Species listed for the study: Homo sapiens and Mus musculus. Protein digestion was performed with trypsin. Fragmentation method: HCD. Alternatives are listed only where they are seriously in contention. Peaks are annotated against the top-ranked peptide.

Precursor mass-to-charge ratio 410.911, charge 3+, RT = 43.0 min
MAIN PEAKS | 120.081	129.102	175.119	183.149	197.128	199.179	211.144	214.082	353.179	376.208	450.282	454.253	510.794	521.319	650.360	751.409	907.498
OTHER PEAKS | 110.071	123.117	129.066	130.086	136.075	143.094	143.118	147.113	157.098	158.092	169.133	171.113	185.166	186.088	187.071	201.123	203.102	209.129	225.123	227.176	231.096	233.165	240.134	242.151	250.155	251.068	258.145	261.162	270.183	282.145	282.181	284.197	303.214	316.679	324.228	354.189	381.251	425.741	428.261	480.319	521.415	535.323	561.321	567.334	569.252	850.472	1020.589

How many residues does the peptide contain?
The peptide has 11 residues.

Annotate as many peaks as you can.
120.081 -> F immonium | 129.102 -> GV-CO internal | 143.118 -> LG-CO internal | 157.098 -> GV internal | 158.092 -> y1-NH3 | 171.113 -> LG internal | 175.119 -> y1 | 183.149 -> a2 | 199.179 -> IL-CO internal | 201.123 -> VT internal | 203.102 -> TE-CO internal | 211.144 -> b2 | 227.176 -> IL internal | 231.096 -> TE internal | 240.134 -> GVT-H2O internal | 258.145 -> GVT internal | 261.162 -> y4²⁺ | 270.183 -> LGV internal | 284.197 -> ILG internal | 303.214 -> y2 | 316.679 -> y5-H2O²⁺ | 324.228 -> b3 | 376.208 -> y6²⁺ | 381.251 -> b4 | 425.741 -> y7²⁺ | 450.282 -> y3 | 454.253 -> y8²⁺ | 480.319 -> b5 | 510.794 -> y9²⁺ | 521.319 -> y4 | 567.334 -> y10²⁺ | 650.360 -> y5 | 751.409 -> y6 | 850.472 -> y7 | 907.498 -> y8 | 1020.589 -> y9

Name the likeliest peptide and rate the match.
PILGVTEAFKR
Probability correct: 0.99